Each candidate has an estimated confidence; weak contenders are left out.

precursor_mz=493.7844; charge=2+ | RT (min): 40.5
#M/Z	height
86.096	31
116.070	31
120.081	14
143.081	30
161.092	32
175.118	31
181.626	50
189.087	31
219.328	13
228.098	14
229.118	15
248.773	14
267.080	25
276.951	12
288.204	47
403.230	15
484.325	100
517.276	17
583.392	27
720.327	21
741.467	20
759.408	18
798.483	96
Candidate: STGSAVPVLR, 0.99
Modified residues: none; Elemental formula: C42H75N13O14; Precursor error: -1.4 ppm; Matched intensity: 61%; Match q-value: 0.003; Neutral mass: 985.554 Da; Cleavage: one end was not made by the enzyme; Order not fixed by the main ion series: S1-T2, S4-A5, P7-V8
Matched peaks: 86.096 (imm L/I); 161.092 (a2); 175.118 (y1); 189.087 (b2); 228.098 (b3-H2O); 288.204 (y2); 484.325 (y4); 583.392 (y5); 741.467 (y7); 798.483 (y8)

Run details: This sample is of Arabidopsis thaliana origin. Recorded for this sample: genotype: DCS1 overexpression (YFP tag); treatment: immunoprecipitation bait DCS1 (YFP tag). Digestion enzyme: trypsin. Instrument and fragmentation method: Orbitrap Fusion, HCD.